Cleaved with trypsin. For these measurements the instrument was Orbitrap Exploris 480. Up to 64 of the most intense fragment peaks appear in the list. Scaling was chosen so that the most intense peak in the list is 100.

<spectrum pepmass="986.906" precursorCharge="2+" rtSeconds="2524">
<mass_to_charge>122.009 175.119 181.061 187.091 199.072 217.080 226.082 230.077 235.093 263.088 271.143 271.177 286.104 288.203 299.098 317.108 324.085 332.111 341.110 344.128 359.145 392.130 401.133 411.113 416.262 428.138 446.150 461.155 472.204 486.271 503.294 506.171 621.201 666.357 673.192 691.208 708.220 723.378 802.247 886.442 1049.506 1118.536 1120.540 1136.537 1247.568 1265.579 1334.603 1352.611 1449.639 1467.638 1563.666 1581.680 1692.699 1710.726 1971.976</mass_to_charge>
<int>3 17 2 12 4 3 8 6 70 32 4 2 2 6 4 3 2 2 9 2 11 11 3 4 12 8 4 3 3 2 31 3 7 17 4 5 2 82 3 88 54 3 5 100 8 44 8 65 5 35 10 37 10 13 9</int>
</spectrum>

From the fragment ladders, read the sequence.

With a charge of 2+, the precursor at m/z 986.906 amounts to 1971.797 Da as a neutral molecule.

For the y series, read from the C-terminus and start from water plus a proton (19.018):
y1 175.119: +156.101 = R
y2 288.203: +113.084 = L/I
y(n) 416.262: +128.059 = a gap, perhaps Q, or A + G
y(n) 503.294: +87.032 = S
y(n) 666.357: +163.063 = Y
y(n) 723.378: +57.021 = G
y(n) 886.442: +163.064 = Y
y(n) 1049.506: +163.064 = Y
y(n) 1136.537: +87.031 = S
y(n) 1265.579: +129.042 = E
y(n) 1352.611: +87.032 = S
y(n) 1467.638: +115.027 = D
y(n) 1581.680: +114.042 = N
y(n) 1710.726: +129.046 = E
Beyond the last y ion, up to the whole peptide (MH+): 262.08 = a gap, perhaps C(+45.99) + L/I, or D + F, or D + M(+15.99), or M + M

b series, N-terminal end first, starting from the mass of a proton (1.007):
b2 263.088: +262.081 = a gap, perhaps C(+45.99) + L/I, or D + F, or D + M(+15.99), or M + M
b3 392.130: +129.042 = E
b4 506.171: +114.041 = N
b5 621.201: +115.030 = D

Sequence with mass gaps: <gap 262.081>ENDSESYYGYS<gap 128.059>LR. L = Leu or Ile.

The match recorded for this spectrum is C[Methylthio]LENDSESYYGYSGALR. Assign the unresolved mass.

262.081 = C[Methylthio]L (calculated 262.081)
128.059 = GA (calculated 128.059)
Whole peptide: calculated 1971.798 Da, measured 1971.797.

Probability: 99%
Assigned peaks:
a1	122.01
y1	175.12
int SE-H2O	199.07
int SE	217.08
int ND	230.08
a2	235.09
b2	263.09
y2-NH3	271.18
y2	288.20
int NDS-H2O	299.10
int NDS	317.11
int DSE	332.11
b3	392.13
y4	416.26
int ENDS	446.15
int LEND	472.20
y5-NH3	486.27
y5	503.29
b4	506.17
b5	621.20
y6	666.36
b6-NH3	691.21
y7	723.38
y8	886.44
y9	1049.51
y10-H2O	1118.54
y10	1136.54
y11-H2O	1247.57
y11	1265.58
y12-H2O	1334.60
y12	1352.61
y13-H2O	1449.64
y13	1467.64
y14-H2O	1563.67
y14	1581.68
y15-H2O	1692.70
y15	1710.73